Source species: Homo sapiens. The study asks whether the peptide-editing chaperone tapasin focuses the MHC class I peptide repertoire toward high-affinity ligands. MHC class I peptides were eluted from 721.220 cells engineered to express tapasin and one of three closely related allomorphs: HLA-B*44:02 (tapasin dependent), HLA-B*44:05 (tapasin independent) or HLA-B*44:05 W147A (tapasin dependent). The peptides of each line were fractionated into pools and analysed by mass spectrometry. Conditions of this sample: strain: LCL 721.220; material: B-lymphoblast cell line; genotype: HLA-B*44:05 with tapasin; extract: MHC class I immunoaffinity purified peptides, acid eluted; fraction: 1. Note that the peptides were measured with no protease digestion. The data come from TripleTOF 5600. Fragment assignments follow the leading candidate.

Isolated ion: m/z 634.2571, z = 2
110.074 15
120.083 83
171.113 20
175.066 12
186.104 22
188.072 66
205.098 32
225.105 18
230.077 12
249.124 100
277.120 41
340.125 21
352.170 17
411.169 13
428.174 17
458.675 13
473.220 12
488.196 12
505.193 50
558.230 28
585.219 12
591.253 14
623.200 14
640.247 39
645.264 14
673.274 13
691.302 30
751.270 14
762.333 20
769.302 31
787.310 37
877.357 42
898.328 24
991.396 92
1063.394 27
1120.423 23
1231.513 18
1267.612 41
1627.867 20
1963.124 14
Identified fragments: {"205.10": "y1 +W", "352.17": "y2 +F", "762.33": "y6", "877.36": "y7 +D", "991.40": "y8 +N", "1120.42": "y9 +E", "277.12": "b2 +FE", "458.68": "b8(2+)", "1063.39": "b9 +F", "673.27": "y5-18", "898.33": "b8-18", "249.12": "a2", "230.08": "int(ND)", "340.13": "int(SHD)", "110.07": "H immonium", "120.08": "F immonium"}
ID: FENDASHDFW
P(correct): 99%
Could also be: none in contention
Calculated mass: 1266.4942 Da
Explained intensity: 50%
Bonds covered: 6 of 9
Protein: Lethal(3)malignant brain tumor-like protein 2 (L3MBTL2, Q969R5)
Protein positions: 250-259
Taxon: Homo sapiens
Residues the ladder does not order: A5-D8